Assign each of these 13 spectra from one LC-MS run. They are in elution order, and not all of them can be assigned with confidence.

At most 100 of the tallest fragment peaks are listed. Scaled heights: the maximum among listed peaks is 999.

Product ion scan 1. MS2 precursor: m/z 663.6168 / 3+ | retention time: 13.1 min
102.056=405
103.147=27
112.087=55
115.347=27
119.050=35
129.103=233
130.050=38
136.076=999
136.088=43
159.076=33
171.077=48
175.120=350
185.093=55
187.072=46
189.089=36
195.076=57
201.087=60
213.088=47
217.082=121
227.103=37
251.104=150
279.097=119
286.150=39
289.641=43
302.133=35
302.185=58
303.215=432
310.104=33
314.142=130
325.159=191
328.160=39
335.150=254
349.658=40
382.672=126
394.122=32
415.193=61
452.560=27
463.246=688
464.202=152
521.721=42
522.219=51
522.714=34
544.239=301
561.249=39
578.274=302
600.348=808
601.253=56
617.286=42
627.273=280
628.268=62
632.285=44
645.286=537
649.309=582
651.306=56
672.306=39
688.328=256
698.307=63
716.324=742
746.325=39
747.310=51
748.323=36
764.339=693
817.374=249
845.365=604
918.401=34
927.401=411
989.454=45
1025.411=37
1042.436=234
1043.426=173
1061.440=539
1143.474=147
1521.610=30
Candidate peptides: {"REEETAETDYDADKC[Carbamidomethyl]R with an M+1 precursor": "99%"}
Peak labels: imm E (102.056), imm R-NH3 (112.087), imm Y (136.076), int. DA-CO (159.076), y1 (175.120), int. DA (187.072), int. TD-CO (189.089), int. AE (201.087), int. TD (217.082), int. DY-CO (251.104), int. DY (279.097), b2 (286.150), y4++ (289.641), int. ETA (302.133), b5-H2O++ (314.142), y5++ (325.159), y2 (335.150), b6-H2O++ (349.658), y6++ (382.672), int. DYD (394.122), b3 (415.193), y3 (463.246), y7++ (464.202), y8++ (521.721), b9-H2O++ (522.219), b9-NH3++ (522.714), b4 (544.239), y4-NH3 (561.249), y4 (578.274), a5 (617.286), b5-H2O (627.273), y5-NH3 (632.285), b5 (645.286), y5 (649.309), a6 (688.328), b6-H2O (698.307), b6 (716.324), y6-H2O (746.325), y6-NH3 (747.310), y6 (764.339), a7 (817.374), b7 (845.365), y7 (927.401), y8-NH3 (1025.411), y8 (1042.436), b9-H2O (1043.426), b9 (1061.440), y9 (1143.474)

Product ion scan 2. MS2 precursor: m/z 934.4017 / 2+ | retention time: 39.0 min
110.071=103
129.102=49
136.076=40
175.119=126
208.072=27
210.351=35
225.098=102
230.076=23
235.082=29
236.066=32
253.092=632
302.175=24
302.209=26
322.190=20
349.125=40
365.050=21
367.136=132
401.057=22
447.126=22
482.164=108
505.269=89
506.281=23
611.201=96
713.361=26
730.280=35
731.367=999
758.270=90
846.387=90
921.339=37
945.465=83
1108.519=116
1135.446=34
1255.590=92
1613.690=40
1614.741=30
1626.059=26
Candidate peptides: {"DHNDEFYVDPETGATR with an M+2 precursor": "99%"}
Peak labels: imm H (110.071), imm Y (136.076), y1 (175.119), a2 (225.098), int. ND (230.076), b2-H2O (235.082), b2 (253.092), b3-H2O (349.125), b3 (367.136), b4 (482.164), y5 (505.269), b5 (611.201), y7-H2O (713.361), a6 (730.280), y7 (731.367), b6 (758.270), y8 (846.387), b7 (921.339), y9 (945.465), y10 (1108.519), b9 (1135.446), y11 (1255.590), y14 (1613.690)

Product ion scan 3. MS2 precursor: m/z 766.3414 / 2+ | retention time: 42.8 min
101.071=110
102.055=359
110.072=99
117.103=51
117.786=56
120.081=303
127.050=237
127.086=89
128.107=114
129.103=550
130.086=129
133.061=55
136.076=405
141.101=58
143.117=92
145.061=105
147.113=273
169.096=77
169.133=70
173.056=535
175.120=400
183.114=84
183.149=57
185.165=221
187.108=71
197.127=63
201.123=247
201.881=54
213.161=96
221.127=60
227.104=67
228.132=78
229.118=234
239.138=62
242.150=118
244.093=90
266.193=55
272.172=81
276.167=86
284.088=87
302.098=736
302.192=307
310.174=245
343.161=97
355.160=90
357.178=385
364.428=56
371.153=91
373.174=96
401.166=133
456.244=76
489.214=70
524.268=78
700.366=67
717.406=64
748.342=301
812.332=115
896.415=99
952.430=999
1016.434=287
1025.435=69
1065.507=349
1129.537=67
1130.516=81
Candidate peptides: {"GDEVLGFC[Carbamidomethyl]QM[Oxidation]TTR with an M+2 precursor": "99%"}
Peak labels: imm Q (101.071), imm E (102.055), imm F (120.081), a2 (145.061), b2 (173.056), y1 (175.120), y2 (276.167), b3-H2O (284.088), b3 (302.098), a4 (373.174), b4 (401.166), y6-CH4SO (748.342), y6 (812.332), y8-CH4SO (952.430), y8 (1016.434), y9-CH4SO (1065.507)

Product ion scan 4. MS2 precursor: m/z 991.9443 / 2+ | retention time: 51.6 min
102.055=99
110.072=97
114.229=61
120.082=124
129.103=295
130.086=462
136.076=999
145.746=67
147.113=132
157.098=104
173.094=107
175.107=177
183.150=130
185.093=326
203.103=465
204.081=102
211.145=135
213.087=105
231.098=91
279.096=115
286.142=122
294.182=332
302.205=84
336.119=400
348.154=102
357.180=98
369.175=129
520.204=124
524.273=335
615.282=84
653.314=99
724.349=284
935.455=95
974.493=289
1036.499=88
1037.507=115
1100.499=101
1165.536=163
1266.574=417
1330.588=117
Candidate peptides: {"TTYDGLTETM[Oxidation]QAETEFK with an M+2 precursor": "99%"}
Peak labels: imm E (102.055), imm F (120.082), y1-H2O (129.103), y1-NH3 (130.086), imm Y (136.076), y1 (147.113), a2 (175.107), b2-H2O (185.093), b2 (203.103), int. TE-H2O (213.087), int. TE (231.098), int. YD (279.096), int. DGL (286.142), y2 (294.182), int. YDG (336.119), b3-H2O (348.154), b5-H2O (520.204), y4 (524.273), y5 (653.314), y6 (724.349), y8-CH4SO (935.455), y9-CH4SO (1036.499), y9-CH4SO M+1 (1037.507), y9 (1100.499), y10-CH4SO (1165.536), y11 (1330.588)

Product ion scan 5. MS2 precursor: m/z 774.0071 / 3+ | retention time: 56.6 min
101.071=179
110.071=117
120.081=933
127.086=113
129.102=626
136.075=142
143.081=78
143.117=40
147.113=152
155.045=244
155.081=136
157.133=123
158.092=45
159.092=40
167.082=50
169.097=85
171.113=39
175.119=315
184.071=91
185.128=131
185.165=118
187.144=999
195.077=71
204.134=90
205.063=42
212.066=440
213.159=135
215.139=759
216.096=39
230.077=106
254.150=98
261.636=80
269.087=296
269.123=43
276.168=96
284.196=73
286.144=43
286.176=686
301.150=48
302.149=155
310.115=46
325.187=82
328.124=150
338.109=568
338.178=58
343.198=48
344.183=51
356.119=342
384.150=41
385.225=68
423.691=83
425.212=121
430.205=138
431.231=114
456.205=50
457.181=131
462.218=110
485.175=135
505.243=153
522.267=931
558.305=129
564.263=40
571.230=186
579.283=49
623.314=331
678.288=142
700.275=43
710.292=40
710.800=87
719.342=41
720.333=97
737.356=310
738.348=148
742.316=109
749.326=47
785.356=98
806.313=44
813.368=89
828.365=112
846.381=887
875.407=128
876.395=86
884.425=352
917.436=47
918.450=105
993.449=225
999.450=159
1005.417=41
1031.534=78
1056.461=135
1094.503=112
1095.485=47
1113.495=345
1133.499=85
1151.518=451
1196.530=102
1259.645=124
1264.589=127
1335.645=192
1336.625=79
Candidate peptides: {"GN[Ammonia-loss]GGSFKPGFQM[Oxidation]GGDFNTPSYR": "70%"}
Peak labels: imm Q (101.071), imm F (120.081), imm Y (136.075), b2 (155.045), y1-NH3 (158.092), y1 (175.119), a3 (184.071), b3 (212.066), int. GGD (230.077), y4++ (261.636), b4 (269.087), int. PGF (302.149), a5 (328.124), b5-H2O (338.109), y2 (338.178), b5 (356.119), y3 (425.212), int. PGFQ (430.205), b6-H2O (485.175), y4-NH3 (505.243), y4 (522.267), y5 (623.314), y6-H2O (719.342), y6-NH3 (720.333), y6 (737.356), b9 (785.356), y7 (884.425), y8 (999.450), y10-H2O (1095.485), y10 (1113.495), y11-CH4SO (1196.530)

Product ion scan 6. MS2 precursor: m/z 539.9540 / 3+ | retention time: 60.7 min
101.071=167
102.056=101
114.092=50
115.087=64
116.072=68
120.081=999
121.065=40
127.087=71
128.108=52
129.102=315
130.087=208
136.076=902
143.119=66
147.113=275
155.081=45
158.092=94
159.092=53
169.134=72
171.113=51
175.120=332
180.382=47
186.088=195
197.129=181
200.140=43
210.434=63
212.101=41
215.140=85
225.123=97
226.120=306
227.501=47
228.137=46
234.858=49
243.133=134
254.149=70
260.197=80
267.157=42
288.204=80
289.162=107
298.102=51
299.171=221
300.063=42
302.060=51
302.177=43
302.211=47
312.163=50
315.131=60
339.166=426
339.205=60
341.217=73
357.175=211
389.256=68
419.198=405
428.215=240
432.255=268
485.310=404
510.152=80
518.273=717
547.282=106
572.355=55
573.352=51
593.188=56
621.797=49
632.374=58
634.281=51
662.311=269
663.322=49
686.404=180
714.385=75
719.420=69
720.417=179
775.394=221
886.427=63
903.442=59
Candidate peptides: {"RFDVPVQIDDVASR with an M+1 precursor": "99%"}
Peak labels: imm Q (101.071), imm F (120.081), y1-NH3 (158.092), y1 (175.120), int. VQI (341.217), int. QID (357.175), b3 (419.198), y4 (432.255), b4 (518.273), y5 (547.282), y6 (662.311), b6 (714.385), y7 (775.394), y8-NH3 (886.427), y8 (903.442)

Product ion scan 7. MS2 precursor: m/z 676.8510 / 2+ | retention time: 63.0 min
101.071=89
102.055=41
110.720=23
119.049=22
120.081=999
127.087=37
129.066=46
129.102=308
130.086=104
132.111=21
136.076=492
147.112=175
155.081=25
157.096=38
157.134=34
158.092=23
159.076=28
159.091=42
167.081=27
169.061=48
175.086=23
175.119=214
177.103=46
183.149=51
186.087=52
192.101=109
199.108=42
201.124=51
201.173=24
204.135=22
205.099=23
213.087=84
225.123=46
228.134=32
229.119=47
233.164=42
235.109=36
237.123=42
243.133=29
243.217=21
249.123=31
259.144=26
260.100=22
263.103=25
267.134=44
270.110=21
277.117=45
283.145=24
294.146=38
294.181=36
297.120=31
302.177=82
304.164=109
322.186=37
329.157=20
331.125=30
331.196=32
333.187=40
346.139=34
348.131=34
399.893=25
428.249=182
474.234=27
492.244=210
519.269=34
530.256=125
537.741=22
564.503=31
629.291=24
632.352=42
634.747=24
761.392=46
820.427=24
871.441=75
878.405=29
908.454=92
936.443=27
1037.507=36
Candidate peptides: {"VGFLDTNLPTM[Oxidation]K with an M+1 precursor": "99%"}
Peak labels: imm F (120.081), a2 (129.102), y1-NH3 (130.086), y1 (147.112), b2 (157.096), y2-NH3 (277.117), y2 (294.146), b3 (304.164), int. DTN (331.125), y3-CH4SO (331.196), int. PTM[Oxidation] (346.139), y4-CH4SO (428.249), y4-H2O (474.234), y4 (492.244), y7 (820.427)

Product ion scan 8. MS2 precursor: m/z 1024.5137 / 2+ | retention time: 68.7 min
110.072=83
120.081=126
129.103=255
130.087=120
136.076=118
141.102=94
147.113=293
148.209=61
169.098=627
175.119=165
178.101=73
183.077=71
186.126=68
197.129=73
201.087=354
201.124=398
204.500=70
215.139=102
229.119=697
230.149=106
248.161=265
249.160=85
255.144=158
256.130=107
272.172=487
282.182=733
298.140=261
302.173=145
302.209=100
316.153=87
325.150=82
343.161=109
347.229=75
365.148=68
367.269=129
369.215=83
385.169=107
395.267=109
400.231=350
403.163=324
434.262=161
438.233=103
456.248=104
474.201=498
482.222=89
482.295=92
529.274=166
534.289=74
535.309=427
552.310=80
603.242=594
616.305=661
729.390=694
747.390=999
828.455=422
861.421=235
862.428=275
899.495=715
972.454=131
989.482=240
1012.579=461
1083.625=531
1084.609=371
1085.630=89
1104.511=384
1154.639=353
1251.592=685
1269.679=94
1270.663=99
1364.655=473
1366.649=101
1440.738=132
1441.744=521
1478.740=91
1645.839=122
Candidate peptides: {"EALGSM[Oxidation]GNDAALAVLSEQPR with an M+3 precursor": "90%"}
Peak labels: y1 (175.119), b2-H2O (183.077), b2 (201.087), y2-NH3 (255.144), y2 (272.172), y3 (400.231), y4 (529.274), y5 (616.305), y6 (729.390), y7 (828.455), y8 (899.495), y9 (1012.579), y10 (1083.625), y12 (1269.679), y14 (1440.738), y14 M+1 (1441.744)

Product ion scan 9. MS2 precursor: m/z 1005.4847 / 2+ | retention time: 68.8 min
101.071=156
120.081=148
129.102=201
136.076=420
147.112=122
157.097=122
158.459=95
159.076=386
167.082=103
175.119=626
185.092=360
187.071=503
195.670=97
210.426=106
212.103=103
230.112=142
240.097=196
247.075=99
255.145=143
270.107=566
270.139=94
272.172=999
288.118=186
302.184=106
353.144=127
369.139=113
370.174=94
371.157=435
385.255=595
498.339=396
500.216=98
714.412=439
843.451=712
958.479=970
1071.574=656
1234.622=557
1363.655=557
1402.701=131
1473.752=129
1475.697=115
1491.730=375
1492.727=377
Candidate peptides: {"DATTQQEYLDESEILPR with an M+2 precursor": "99%"}
Peak labels: imm Q (101.071), imm Y (136.076), a2 (159.076), y1 (175.119), b2 (187.071), int. TQ-H2O (212.103), int. TQ (230.112), y2-NH3 (255.145), b3-H2O (270.107), y2 (272.172), b3 (288.118), b4-H2O (371.157), y3 (385.255), y4 (498.339), y6 (714.412), y7 (843.451), y8 (958.479), y9 (1071.574), y10 (1234.622), y12 (1491.730), y12 M+1 (1492.727)

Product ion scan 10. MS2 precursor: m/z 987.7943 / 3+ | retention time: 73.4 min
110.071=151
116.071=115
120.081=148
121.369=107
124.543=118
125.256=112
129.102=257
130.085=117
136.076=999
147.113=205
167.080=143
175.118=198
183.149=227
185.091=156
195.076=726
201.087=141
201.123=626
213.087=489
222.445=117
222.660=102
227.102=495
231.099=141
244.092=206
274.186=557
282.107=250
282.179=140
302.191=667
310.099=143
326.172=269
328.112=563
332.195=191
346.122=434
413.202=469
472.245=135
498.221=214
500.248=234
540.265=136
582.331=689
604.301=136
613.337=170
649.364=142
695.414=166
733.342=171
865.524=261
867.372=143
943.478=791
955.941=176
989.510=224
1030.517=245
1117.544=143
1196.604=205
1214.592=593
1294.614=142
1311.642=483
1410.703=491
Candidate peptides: {"ETDIGAYNEDDPEVVDSEDGLIHIGQK with an M+3 precursor": "85%"}
Peak labels: imm H (110.071), y1-H2O (129.102), y1-NH3 (130.085), imm Y (136.076), y1 (147.113), b2-H2O (213.087), b2 (231.099), b3-H2O (328.112), y3 (332.195), b3 (346.122), b5-H2O (498.221), int. PEVVD (540.265), y5 (582.331), y6 (695.414), y8 (865.524), y11 (1196.604), y12-NH3 (1294.614), y12 (1311.642), y13 (1410.703)

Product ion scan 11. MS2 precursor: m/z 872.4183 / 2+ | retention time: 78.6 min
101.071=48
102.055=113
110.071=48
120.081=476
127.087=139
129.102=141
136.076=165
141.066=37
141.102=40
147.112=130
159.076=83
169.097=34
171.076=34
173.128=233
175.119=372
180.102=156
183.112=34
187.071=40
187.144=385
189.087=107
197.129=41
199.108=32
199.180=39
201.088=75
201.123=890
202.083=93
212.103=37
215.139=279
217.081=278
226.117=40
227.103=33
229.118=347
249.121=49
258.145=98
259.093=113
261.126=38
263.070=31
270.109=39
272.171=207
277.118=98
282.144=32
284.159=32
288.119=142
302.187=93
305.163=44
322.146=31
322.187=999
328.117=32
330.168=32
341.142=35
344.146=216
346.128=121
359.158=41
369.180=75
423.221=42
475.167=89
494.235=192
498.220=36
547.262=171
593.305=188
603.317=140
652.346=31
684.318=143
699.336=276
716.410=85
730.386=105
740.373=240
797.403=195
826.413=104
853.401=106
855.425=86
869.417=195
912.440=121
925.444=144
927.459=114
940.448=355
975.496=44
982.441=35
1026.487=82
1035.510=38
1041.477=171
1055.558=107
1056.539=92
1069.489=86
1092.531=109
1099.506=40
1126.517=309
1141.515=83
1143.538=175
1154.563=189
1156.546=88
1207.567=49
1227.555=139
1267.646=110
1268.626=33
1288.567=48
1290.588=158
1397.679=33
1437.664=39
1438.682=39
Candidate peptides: {"SEEELLEDLHGWER with an M+2 precursor": "90%"}
Peak labels: imm E (102.055), imm H (110.071), y1 (175.119), a2 (189.087), b2 (217.081), b3-H2O (328.117), b3 (346.128), b4 (475.167), y4 (547.262), y5 (684.318), y6 (797.403), y7 (912.440), y8 (1041.477), y9 (1154.563), y10 (1267.646)

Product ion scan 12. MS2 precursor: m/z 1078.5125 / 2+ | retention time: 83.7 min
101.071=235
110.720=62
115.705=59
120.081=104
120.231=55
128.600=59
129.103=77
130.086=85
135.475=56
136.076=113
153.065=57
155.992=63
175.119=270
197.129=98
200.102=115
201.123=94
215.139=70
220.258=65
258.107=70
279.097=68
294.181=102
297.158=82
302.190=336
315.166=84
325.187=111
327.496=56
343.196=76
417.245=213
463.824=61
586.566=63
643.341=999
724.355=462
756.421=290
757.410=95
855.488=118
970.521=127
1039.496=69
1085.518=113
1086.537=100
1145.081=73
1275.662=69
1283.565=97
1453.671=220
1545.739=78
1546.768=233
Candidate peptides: {"LTQASGSM[Oxidation]EFDDVLPELER with an M+3 precursor": "90%"}
Peak labels: imm Q (101.071), imm F (120.081), y1 (175.119), b2-H2O (197.129), b2 (215.139), b3-H2O (325.187), b3 (343.196), y3 (417.245), y5 (643.341), y6 (756.421), y7 (855.488), y8 (970.521)

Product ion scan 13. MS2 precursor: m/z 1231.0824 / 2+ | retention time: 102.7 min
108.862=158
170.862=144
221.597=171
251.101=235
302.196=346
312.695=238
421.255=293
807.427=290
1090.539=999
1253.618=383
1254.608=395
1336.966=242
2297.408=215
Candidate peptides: {"GISYVDTDENLYGPEGLTDVFR with an M+1 precursor": "60%"}
Peak labels: int. SY (251.101), y3 (421.255), y7 (807.427), y10 (1090.539), y11 (1253.618)

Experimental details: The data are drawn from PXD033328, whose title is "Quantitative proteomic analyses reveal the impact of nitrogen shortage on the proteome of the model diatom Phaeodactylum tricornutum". The sample was sourced from Phaeodactylum tricornutum. The study provides a reference proteome of the model diatom Phaeodactylum tricornutum under nitrogen shortage. Cells were grown for 7 days in triplicate flasks in nitrogen-rich (10N10P) or nitrate-free (00N10P) artificial seawater medium, and proteomes were compared by label-free quantitative proteomics. Conditions of this sample: strain: Pt1 CCMP2561; material: cells; time: 7 days. The proteins were cleaved with trypsin. The measurements used Q Exactive HF as the mass spectrometer and HCD for fragmentation.